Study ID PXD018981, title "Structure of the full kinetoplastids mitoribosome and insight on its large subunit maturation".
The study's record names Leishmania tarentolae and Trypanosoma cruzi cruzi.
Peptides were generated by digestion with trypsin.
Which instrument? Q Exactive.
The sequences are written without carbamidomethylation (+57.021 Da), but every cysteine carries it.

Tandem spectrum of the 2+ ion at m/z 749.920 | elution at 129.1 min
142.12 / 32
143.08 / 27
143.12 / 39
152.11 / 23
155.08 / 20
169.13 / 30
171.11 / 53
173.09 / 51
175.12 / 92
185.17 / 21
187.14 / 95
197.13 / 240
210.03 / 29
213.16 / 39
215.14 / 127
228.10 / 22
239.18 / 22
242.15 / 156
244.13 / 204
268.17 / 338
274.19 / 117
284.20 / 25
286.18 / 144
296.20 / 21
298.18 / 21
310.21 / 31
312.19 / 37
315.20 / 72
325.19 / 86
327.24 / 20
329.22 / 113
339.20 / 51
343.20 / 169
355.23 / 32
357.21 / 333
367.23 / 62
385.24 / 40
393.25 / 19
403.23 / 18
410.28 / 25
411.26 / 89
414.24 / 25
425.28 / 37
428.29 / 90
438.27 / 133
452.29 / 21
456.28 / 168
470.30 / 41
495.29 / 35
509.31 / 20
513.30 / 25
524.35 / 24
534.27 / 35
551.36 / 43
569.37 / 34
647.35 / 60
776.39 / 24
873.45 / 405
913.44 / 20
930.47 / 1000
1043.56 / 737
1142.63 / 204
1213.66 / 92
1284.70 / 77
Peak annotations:
175.12 y1 +R
274.19 y2 +V
403.23 y3 +E
534.27 y4 +M
647.35 y5 +L
776.39 y6 +E
873.45 y7 +P
930.47 y8 +G
1043.56 y9 +L
1142.63 y10 +V
1213.66 y11 +A
1284.70 y12 +A
215.14 b2 +LT
286.18 b3 +A
357.21 b4 +A
456.28 b5 +V
569.37 b6 +L
913.44 y8-NH3
197.13 b2-H2O
268.17 b3-H2O
339.20 b4-H2O
438.27 b5-H2O
551.36 b6-H2O
187.14 a2
329.22 a4
428.29 a5
143.08 int AA
143.12 int AV-CO
155.08 int GP
171.11 int AV
173.09 int TA
185.17 int VL-CO
213.16 int VL
242.15 int AAV
244.13 int TAA
284.20 int AVL
343.20 int TAAV
355.23 int AAVL
367.23 int VLGP
Candidate: LTAAVLGPELMEVR
Estimated probability: 0.99
Modifications: none
Formula: C66H115N17O20S
Calculated monoisotopic mass: 1497.8225 Da
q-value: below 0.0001
Order taken from the database: L1-T2